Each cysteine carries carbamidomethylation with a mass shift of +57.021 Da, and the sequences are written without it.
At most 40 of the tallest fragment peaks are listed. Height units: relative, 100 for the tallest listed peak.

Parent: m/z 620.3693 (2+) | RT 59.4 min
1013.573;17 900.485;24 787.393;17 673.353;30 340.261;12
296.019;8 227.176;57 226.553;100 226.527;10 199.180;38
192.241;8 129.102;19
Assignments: y(6) 673.353, y(7) 787.393, y(8) 900.485, y(9) 1013.573, b(2) 227.176, b(3) 340.261, y(1)-H2O 129.102, a(2) 199.180
Best candidate: ILILNPDNTVK - fairly high, 90%
Modified residues: none | Molecular formula: C56H98N14O17 | Calculated mass: 1238.7234 Da | From protein: Aspartate 1-decarboxylase (panD, A0A1M7SVH9) | Position in protein: 103-113 | Species: Fervidobacterium gondwanense | Precursor neutral mass: 1238.724 Da

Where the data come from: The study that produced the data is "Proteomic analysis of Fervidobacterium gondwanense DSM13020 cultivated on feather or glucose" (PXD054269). Derived from Fervidobacterium gondwanense DSM 13020. Recorded for this sample: strain: DSM 13020; genome: CP126501. Proteins were cut into peptides with trypsin. The data come from Orbitrap Exploris 480.